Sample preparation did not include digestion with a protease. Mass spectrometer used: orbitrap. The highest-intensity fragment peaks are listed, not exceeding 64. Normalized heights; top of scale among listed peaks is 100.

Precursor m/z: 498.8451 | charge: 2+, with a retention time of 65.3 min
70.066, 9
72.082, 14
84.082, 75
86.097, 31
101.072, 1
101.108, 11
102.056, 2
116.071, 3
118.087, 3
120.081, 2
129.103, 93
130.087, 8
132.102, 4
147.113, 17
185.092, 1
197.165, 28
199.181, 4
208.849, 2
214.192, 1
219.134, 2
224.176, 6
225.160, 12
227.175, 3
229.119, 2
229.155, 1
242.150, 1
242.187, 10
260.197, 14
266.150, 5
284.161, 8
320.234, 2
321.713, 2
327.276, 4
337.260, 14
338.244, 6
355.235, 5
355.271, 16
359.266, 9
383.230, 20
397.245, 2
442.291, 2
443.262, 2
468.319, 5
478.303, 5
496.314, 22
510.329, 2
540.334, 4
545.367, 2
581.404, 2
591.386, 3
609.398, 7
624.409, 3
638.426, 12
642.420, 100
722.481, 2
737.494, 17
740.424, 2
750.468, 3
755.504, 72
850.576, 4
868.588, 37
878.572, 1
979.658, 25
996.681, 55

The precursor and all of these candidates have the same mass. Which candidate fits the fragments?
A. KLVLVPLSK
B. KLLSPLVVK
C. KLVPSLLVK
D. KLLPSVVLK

Answer: D (KLLPSVVLK). Matched b and y ions by option: 5 for A, 8 for B, 7 for C and 13 for D.

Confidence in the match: 99%
Identified fragments:
70.066	Imm-P
72.082	Imm-V
84.082	Imm-K-NH3
86.097	Imm-L/I
101.108	a1
129.103	y1-H2O
130.087	y1-NH3
147.113	y1
185.092	internal PS
199.181	internal LL-CO
214.192	a2
224.176	b2-H2O
225.160	b2-NH3
227.175	internal LL
242.187	b2
260.197	y2
266.150	internal PSV-H2O
284.161	internal PSV
321.713	y6(2+)
327.276	a3
337.260	b3-H2O
338.244	b3-NH3
355.271	b3
359.266	y3
383.230	internal PSVV
397.245	internal LPSV
496.314	internal PSVVL
545.367	y5
624.409	y6-H2O
638.426	b6
642.420	y6
737.494	b7
755.504	y7
850.576	b8
868.588	y8
996.681	parent